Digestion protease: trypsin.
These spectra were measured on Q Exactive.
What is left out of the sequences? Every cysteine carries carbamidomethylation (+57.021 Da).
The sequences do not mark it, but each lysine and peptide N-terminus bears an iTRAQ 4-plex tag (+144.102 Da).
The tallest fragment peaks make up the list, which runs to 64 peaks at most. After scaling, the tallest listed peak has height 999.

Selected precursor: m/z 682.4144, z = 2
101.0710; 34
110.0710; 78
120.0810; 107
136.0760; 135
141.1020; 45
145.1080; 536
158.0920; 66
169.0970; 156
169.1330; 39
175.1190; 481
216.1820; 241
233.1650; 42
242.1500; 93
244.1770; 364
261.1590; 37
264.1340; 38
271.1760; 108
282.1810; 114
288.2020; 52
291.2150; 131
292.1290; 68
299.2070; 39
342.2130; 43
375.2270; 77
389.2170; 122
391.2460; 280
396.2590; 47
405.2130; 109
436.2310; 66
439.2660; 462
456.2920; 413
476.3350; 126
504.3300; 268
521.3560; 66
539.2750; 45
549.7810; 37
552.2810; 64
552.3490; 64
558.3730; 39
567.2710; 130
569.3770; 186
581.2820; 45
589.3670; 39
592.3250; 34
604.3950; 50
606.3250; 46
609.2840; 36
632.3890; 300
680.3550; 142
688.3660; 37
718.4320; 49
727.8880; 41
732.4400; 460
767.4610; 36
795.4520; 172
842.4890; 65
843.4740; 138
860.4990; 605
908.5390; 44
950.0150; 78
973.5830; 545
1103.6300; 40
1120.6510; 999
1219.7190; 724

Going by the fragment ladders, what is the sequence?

Charge 2+ and m/z 682.4144 put the neutral mass of the precursor at 1362.814 Da.

y series, read from the C-terminus, starting from water plus a proton (19.018):
y1 175.1190: +156.1012 = R
y2 288.2020: +113.0830 = L/I
y4 456.2920: +168.0900 = a gap that fits A + P (order open)
y5 569.3770: +113.0850 = L/I
y6 732.4400: +163.0630 = Y
y7 860.4990: +128.0590 = Q
y8 973.5830: +113.0840 = L/I
y9 1120.6510: +147.0680 = F
Remainder from the last y ion to MH+: 243.17 = V with the terminal +144.10

b ions read from the N-terminal end; the starting point is a proton (1.007):
b1 244.1770: +243.1697 = V with the terminal +144.10
b2 391.2460: +147.0690 = F
b3 504.3300: +113.0840 = L/I
b4 632.3890: +128.0590 = Q
b5 795.4520: +163.0630 = Y
b6 908.5390: +113.0870 = L/I

So far the sequence reads VFLQYL{168.0900}LR, with masses in place of the unread parts. Each L may be isoleucine.

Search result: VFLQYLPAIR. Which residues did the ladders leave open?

168.0900 = PA (calculated 168.090)
Calculated mass 1362.815 Da; observed 1362.814 Da.

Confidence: 99%
Fragment annotation: y9 1120.6510, y7 860.4990, y8 973.5830, tag ion 145.1080, y1 175.1190, y4-17 439.2660, y6 732.4400, y4 456.2920, b1 244.1770, b4 632.3890, b2 391.2460, b3 504.3300, a1 216.1820, y5 569.3770, b5 795.4520, internal PA 169.0970, y7-17 843.4740, imm. Y 136.0760, a3 476.3350, internal FLQ 389.2170, internal LPA 282.1810, internal LQY 405.2130, y2-17 271.1760, imm. F 120.0810, internal LQ 242.1500, internal QY 292.1290, y1-17 158.0920, internal FLQY 552.2810, y5-17 552.3490, y2 288.2020, a4 604.3950, internal PA-28 141.1020, b6 908.5390, y3-17 342.2130, internal FL-28 233.1650, y9-17 1103.6300, internal QY-28 264.1340, internal FL 261.1590, a5 767.4610, imm. Q 101.0710